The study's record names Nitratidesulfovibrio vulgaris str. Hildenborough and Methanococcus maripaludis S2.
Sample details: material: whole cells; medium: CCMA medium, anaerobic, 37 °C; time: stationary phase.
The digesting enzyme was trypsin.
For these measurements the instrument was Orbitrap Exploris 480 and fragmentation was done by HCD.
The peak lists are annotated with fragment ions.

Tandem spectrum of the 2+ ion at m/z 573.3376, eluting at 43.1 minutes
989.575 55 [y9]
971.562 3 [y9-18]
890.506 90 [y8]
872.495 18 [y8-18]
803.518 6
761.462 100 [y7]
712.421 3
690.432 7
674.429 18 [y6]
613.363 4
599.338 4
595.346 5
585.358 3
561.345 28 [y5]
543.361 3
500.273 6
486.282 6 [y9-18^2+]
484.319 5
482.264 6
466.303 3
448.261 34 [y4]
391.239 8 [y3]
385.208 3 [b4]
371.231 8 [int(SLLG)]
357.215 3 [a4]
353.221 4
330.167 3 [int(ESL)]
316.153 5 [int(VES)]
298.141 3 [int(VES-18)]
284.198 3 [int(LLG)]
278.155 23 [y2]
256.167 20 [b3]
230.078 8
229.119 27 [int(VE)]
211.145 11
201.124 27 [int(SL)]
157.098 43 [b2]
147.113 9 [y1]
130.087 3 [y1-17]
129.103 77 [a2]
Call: GVVESLLGIMK - near certain, 99%
Modified residues: none
Elemental formula: C51H92N12O15S
Intensity explained: 89%
Bonds covered: 9 of 10
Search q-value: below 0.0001
Protein's organism: Nitratidesulfovibrio vulgaris
Precursor neutral mass: 1144.661 Da
Residues the ladder does not order: G1-V2